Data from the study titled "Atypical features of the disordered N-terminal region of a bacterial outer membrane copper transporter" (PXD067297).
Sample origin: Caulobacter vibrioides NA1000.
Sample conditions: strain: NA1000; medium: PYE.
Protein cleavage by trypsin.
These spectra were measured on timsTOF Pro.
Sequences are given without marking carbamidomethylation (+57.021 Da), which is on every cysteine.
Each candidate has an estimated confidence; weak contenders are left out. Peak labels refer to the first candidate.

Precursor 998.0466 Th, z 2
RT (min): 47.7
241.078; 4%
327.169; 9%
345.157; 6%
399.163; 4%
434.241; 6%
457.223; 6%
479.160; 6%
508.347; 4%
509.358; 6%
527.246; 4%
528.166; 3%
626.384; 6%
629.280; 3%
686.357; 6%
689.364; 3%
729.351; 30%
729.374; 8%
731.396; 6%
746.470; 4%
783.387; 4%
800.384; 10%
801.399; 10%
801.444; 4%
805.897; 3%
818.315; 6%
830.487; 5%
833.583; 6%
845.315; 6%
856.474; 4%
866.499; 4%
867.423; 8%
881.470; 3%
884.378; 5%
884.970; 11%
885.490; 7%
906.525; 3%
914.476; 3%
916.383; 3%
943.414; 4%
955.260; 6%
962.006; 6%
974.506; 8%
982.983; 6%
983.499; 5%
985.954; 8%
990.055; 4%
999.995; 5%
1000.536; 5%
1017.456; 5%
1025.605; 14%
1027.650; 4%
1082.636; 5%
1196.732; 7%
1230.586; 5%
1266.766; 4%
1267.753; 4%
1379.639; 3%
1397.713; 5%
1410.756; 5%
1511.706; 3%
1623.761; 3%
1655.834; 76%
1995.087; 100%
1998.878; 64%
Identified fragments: 729.351 (y8), 800.384 (y9), 1655.834 (y18), 884.970 (y19^2+), 508.347 (b5), 1025.605 (b10), 1082.636 (b11), 1266.766 (b13), 1995.087 (precursor)
Best match: LLLPAGPTYVGLAPGAGGQDK - 50%; something unlisted - 50%
Neutral mass: 1994.079 Da